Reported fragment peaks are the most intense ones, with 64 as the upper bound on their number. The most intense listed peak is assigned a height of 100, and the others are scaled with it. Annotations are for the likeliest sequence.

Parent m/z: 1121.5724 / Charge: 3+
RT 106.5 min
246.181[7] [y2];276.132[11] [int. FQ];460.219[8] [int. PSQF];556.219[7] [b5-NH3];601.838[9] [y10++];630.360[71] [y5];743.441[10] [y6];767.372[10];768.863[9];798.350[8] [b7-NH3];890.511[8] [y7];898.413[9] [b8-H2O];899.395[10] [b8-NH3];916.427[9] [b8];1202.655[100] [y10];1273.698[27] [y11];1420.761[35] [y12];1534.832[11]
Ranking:
1. QITDDELTFLYNTFQIFAPSQFLPTWVK	90%
PTMs: none
Chemical formula: C161H232N34O45
Observed mass: 3361.695 Da

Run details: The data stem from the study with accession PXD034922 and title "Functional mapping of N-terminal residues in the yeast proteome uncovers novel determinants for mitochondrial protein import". The sample was taken from Saccharomyces cerevisiae. Sample details: strain: BY4741; material: cells; genotype: MAK3-protein A tagged; treatment: bait Mak3p (NatC); extract: IgG affinity purification of translating ribosomes (sel-TRAP). Proteins were proteolysed with trypsin. The instrument in this experiment was Q Exactive; ions were fragmented by HCD.